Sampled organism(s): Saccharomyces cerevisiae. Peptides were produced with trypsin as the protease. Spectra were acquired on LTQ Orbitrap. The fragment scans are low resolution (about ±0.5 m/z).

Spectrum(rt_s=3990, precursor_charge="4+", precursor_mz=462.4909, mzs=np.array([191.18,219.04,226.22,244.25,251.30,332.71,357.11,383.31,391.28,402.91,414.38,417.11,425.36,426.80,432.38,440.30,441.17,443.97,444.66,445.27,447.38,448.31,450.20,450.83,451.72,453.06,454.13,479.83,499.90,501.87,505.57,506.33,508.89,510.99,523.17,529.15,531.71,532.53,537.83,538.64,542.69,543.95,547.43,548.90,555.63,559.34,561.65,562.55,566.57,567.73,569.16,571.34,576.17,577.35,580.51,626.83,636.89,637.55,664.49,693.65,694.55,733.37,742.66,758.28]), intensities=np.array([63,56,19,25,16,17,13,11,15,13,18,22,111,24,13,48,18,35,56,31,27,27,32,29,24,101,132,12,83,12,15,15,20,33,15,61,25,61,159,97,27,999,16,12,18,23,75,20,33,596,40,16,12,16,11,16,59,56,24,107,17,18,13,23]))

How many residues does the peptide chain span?
Residues: 17.

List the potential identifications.
FANEIHDIGSVSHSLSK[+6.0201] - 99%

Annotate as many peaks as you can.
543.95 y15 3+, 537.83 y15-H2O 3+, 454.13 y9 2+, 425.36 y12 3+ or y8 2+, 693.65 y13 2+, 191.18 a2, 636.89 y12 2+, 219.04 b2, 440.30 y4, 510.99 y10 2+, 664.49 y6, 441.17 y4 13C

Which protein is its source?
Serine/threonine-protein kinase PSK2 (PSK2, Q08217), residues 444 to 460.

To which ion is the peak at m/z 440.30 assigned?
What appears at m/z 440.30 is y4, namely the last 4 residues (SLSK), charge 1+.

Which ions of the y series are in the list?
y4, y6, y9, y10, y12, y13 and y15.